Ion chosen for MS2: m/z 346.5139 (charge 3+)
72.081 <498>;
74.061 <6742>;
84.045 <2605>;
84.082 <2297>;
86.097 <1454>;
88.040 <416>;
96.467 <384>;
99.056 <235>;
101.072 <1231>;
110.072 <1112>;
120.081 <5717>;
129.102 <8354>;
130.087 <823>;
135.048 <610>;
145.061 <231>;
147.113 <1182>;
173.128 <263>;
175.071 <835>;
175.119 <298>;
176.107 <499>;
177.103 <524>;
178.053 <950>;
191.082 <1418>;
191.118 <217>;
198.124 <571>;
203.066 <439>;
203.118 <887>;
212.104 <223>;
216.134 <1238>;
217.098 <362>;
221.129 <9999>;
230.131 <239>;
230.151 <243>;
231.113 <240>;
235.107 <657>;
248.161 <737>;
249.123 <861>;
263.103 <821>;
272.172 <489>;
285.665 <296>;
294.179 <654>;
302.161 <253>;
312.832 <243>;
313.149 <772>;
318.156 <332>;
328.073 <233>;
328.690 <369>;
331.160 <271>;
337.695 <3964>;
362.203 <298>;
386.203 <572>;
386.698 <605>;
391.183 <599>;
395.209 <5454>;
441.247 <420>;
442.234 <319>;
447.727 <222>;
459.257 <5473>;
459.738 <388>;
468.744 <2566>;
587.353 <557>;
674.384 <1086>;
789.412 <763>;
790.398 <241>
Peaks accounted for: 147.113 (y1 +K), 74.061 (y1++), 248.161 (y2 +T), 362.203 (y3 +N), 459.257 (y4 +P), 230.131 (y4++), 587.353 (y5 +K), 294.179 (y5++), 674.384 (y6 +S), 337.695 (y6++), 789.412 (y7 +D), 395.209 (y7++), 468.744 (y8++ +F), 312.832 (y8+++), 249.123 (b2 +TF), 129.102 (y1-H2O), 130.087 (y1-NH3), 230.151 (y2-H2O), 441.247 (y4-H2O), 442.234 (y4-NH3), 285.665 (y5-NH3++), 328.690 (y6-H2O++), 386.203 (y7-H2O++), 386.698 (y7-NH3++), 459.738 (y8-H2O++), 231.113 (b2-H2O), 221.129 (a2), 175.071 (internal DS-CO), 198.124 (internal SK-H2O), 203.066 (internal DS), 212.104 (internal PN), 216.134 (internal SK), 235.107 (internal FD-CO), 263.103 (internal FD), 313.149 (internal PNT), 331.160 (internal DSK), 84.082 (Imm-K-NH3), 88.040 (Imm-D), 120.081 (Imm-F)
Assignment: TFDSKPNTK (confidence 99%)
PTMs: none
Matched intensity: 81%
Protein: Fibronectin type-III domain-containing protein (WBGene00107389, A0A8R1UDF7)
Location: 2350-2358
Species: Pristionchus pacificus
Order taken from the database: none

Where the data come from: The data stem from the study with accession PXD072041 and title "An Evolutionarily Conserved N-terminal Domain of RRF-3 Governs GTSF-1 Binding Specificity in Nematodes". Organisms in this study: Caenorhabditis briggsae and Pristionchus pacificus. The sample: material: whole animals (gravid adults); genotype: wild type; treatment: IgG control (rabbit IgG); time: adult; extract: immunoprecipitation. The protease used was trypsin. Note that the data were acquired on Q Exactive Plus with HCD fragmentation.